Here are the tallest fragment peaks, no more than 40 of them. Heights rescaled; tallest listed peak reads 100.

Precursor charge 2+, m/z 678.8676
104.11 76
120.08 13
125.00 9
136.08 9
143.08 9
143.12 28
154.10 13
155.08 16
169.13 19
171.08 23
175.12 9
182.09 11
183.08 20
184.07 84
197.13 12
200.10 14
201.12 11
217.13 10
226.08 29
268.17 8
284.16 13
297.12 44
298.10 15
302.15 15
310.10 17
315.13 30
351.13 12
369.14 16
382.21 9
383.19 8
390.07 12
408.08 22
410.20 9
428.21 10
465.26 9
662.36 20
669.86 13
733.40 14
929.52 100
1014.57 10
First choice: QADIPVAPFGVSR
ID confidence: confident
Alternatives: n/a
Modified residues: none | Formula: C61H97N17O18 | Precursor error: +0.7 ppm | Backbone bonds with an ion: 6 of 12 | Protein match: Succinate--CoA ligase [ADP-forming] subunit beta, mitochondrial (bma-suca-1, A0A0K0JDI4) | Protein positions: 36-48 | Protein's organism: Brugia malayi
Interpreted peaks: y9 929.52 | b3-H2O 297.12 | b3 315.13 | b2-NH3 183.08 | y6 662.36 | int(PV-CO) 169.13 | b3-NH3 298.10 | int(PFG) 302.15 | y7 733.40 | b2 200.10 | parent-H2O++ 669.86 | F immonium 120.08 | int(PV) 197.13 | b2-H2O 182.09 | b4 428.21 | b4-H2O 410.20 | y9++ 465.26 | y1 175.12 | int(PVA) 268.17

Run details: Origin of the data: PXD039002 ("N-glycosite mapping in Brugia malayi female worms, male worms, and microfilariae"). The sample comes from Brugia malayi. Conditions of this sample: material: microfilariae; time: microfilariae; treatment: PNGase F deglycosylation in 18O water; extract: total tryptic peptides (no enrichment). Proteins were digested with trypsin. Spectra were acquired by HCD fragmentation; the instrument was Q Exactive.